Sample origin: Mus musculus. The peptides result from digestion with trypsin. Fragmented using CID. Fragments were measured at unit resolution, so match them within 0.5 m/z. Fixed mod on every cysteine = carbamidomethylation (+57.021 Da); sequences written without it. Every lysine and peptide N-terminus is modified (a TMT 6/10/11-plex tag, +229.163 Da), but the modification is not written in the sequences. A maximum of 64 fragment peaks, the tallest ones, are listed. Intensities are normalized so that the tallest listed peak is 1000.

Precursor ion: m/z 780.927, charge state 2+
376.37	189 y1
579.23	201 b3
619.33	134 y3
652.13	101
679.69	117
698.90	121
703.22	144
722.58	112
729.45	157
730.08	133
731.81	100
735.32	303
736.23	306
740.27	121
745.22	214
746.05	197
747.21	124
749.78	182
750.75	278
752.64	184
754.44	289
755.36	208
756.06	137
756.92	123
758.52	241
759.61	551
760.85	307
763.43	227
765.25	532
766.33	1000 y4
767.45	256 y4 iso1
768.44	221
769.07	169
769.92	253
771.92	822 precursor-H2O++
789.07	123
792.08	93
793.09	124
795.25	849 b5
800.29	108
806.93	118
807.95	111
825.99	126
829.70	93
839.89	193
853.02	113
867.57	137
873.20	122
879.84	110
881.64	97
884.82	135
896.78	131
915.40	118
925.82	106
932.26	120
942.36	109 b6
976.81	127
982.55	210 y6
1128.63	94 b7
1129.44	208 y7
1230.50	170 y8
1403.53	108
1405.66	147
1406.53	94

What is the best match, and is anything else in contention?
- TTFTDFWGK - 99%

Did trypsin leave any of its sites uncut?
None were missed.

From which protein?
Cytosolic phospholipase A2 epsilon (Pla2g4e, Q50L42), residues 481 to 489.

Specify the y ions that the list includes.
y1, y3, y4, y6, y7 and y8.